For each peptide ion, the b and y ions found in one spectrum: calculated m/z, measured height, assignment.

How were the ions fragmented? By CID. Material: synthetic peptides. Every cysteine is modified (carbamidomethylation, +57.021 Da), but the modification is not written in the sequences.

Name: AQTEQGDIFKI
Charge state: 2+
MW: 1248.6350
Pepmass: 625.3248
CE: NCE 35
ProductMz  Int.  Ion
200.1030  15  b2
260.1969  28  y2
301.1506  8  b3
407.2653  32  y3
410.7318  2  y7++
430.1932  9  b4
475.2531  2  y8++
520.3494  17  y4
525.7769  10  y9++
558.2518  15  b5
559.7775  100  b10++
589.8062  6  y10++
615.2733  2  b6
635.3763  4  y5
692.3978  20  y6
730.3002  16  b7
820.4564  19  y7
843.3843  29  b8
949.4989  20  y8
990.4527  64  b9
1050.5466  72  y9
1118.5476  8  b10

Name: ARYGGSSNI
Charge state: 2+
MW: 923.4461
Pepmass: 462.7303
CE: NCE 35
ProductMz  Int.  Ion
132.1019  2  y1
228.1455  11  b2
246.1448  13  y2
296.6455  2  b6++
333.1768  7  y3
340.1616  2  b7++
391.2088  4  b3
397.1830  100  b8++
420.2089  3  y4
427.2118  2  y8++
448.2303  4  b4
477.2303  2  y5
505.2518  5  b5
534.2518  3  y6
592.2838  12  b6
679.3158  25  b7
697.3151  16  y7
793.3588  54  b8

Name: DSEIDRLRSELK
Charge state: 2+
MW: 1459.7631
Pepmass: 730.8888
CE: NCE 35
ProductMz  Int.  Ion
260.1969  2  y2
332.1089  1  b3
389.2395  2  y3
445.1929  2  b4
451.2825  31  y7++
476.2715  3  y4
493.2567  3  b8++
536.7727  2  b9++
560.2198  2  b5
565.3380  10  y9++
601.2940  20  b10++
629.8593  2  y10++
632.3726  5  y5
657.8361  27  b11++
673.3754  100  y11++
716.3210  5  b6
745.4567  3  y6
829.4050  1  b7
901.5578  2  y7
985.5061  3  b8
1201.5808  1  b10
1314.6648  1  b11

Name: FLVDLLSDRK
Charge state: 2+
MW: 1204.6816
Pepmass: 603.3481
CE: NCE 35
ProductMz  Int.  Ion
261.1598  52  b2
303.2139  56  y2
360.2282  7  b3
366.2242  11  y6++
418.2408  12  y3
423.7376  10  y7++
473.2718  100  y8++
475.2551  33  b4
505.2729  80  y4
530.2953  28  b9++
588.3392  20  b5
618.3569  71  y5
701.4232  18  b6
731.4410  69  y6
788.4553  3  b7
846.4680  91  y7
903.4822  27  b8
945.5364  77  y8
1058.6205  2  y9
1059.5834  16  b9

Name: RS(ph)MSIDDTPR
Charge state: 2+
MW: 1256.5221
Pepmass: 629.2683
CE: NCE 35
ProductMz  Int.  Ion
272.1717  12  y2
324.1068  13  b2
358.6823  2  y6++
373.2194  100  y3
385.6488  3  b6++
455.1472  1  b3
488.2463  71  y4
542.1793  1  b4
551.2178  2  y9++
603.2733  15  y5
655.2633  2  b5
716.3574  5  y6
770.2903  31  b6
803.3893  8  y7
885.3172  50  b7
934.4299  17  y8
986.3649  6  b8
1083.4176  11  b9
1101.4282  2  y9